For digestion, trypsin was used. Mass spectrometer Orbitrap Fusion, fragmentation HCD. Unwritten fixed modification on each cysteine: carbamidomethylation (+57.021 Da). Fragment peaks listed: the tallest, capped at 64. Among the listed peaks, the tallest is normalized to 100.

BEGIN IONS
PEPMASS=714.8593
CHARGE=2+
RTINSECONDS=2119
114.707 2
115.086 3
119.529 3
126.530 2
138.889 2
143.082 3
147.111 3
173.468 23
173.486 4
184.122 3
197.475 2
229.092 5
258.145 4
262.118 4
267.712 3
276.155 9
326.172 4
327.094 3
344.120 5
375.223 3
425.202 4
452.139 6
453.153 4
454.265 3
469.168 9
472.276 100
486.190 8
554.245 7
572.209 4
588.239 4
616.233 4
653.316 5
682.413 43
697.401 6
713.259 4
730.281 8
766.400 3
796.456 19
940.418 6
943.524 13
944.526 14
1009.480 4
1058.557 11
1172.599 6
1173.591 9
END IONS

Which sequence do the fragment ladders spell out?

For the precursor at m/z 714.8593 in charge state 2+, the neutral mass is 1427.704 Da.

The y ions, taken from the C-terminus, build up from water plus a proton (19.018):
y1 147.111: +128.093 = K
y2 276.155: +129.044 = E
y3 375.223: +99.068 = V
y4 472.276: +97.053 = P
y6 682.413: +210.137 = a mass that would fit L/I + P
y7 796.456: +114.043 = N
y8 943.524: +147.068 = F
y9 1058.557: +115.033 = D
y10 1172.599: +114.042 = N
From the last y ion to the whole peptide (MH+): 256.11 = perhaps Q + Q

b series, N-terminal residue first, counted from a proton (1.007):
b2 143.082: +142.075 = perhaps A + A
b 486.190: +343.108 = unidentified residues

The complement of y 1172.599 lies 114.04 from b 143.082: N

The steps fix [gap 142.075]NNDFN[gap 210.137]PVEK, where a mass stands for residues that they leave open.

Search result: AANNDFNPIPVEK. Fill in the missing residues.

AA weighs 142.074, for the gap of 142.075.
PI weighs 210.137, for the gap of 210.137.
Its calculated mass is 1427.704 Da, and the precursor gives 1427.704.

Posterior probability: 99%
Annotation:
147.11: y1
276.16: y2
375.22: y3
472.28: y4
682.41: y6
796.46: y7
943.52: y8
1058.56: y9
1172.60: y10
143.08: b2
486.19: b5
258.15: y2-H2O
454.27: y4-H2O
469.17: b5-NH3
616.23: b6-NH3
730.28: b7-NH3
940.42: b9-NH3
115.09: a2
229.09: internal NN
262.12: internal FN
326.17: internal PVE
344.12: internal NND
944.53: y8 13C